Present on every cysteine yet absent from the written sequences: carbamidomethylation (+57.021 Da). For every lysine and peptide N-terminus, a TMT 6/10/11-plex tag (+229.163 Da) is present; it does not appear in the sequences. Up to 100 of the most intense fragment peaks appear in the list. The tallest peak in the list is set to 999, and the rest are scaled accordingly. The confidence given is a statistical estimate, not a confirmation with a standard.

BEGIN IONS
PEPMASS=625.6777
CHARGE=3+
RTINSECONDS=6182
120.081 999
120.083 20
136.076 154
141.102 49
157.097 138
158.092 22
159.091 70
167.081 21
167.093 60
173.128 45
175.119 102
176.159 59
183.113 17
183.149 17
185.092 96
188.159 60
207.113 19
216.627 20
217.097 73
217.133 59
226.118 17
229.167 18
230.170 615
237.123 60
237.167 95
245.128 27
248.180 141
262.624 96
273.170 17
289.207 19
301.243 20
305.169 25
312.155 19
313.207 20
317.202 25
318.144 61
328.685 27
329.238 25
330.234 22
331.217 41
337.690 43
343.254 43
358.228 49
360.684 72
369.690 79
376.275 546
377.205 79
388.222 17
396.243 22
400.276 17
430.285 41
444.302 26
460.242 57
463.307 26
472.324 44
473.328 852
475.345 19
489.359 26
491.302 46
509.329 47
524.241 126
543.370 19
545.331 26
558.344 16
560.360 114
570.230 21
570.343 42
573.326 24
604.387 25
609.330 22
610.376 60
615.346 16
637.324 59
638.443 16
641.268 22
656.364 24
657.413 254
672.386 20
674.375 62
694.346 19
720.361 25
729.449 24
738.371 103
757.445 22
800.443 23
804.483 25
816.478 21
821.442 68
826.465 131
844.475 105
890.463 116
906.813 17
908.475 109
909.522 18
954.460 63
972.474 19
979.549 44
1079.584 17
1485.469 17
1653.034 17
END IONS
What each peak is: 120.081 (imm F); 157.097 (int. PS-CO); 167.081 (int. PS-H2O); 185.092 (int. PS); 217.133 (int. FP-CO); 230.170 (whole tag); 237.167 (y2++); 245.128 (int. FP); 376.275 (y1); 377.205 (b1); 460.242 (b2-CH4SO); 473.328 (y2); 524.241 (b2); 560.360 (y3); 573.326 (b3-CH4SO); 609.330 (a3); 637.324 (b3); 657.413 (y4); 674.375 (b4-CH4SO); 720.361 (b4-H2O); 738.371 (b4); 804.483 (y5); 821.442 (b5-CH4SO); 908.475 (b6-CH4SO); 954.460 (b6-H2O); 972.474 (b6)
Best match: M(+15.99)M(+15.99)LTFSVFPSPK
Assignment confidence: 99%
Close rivals: -
Calculated monoisotopic mass: 1874.0088 Da
Precursor mass error: +1.3 ppm
Share of listed intensity explained: 61%
Backbone bonds with an ion: 10 of 11
Observed mass: 1874.011 Da
Stretches of unproven order: F5-S6

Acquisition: Protein digestion was performed with trypsin. Fragment spectra were generated by HCD and measured on Q Exactive.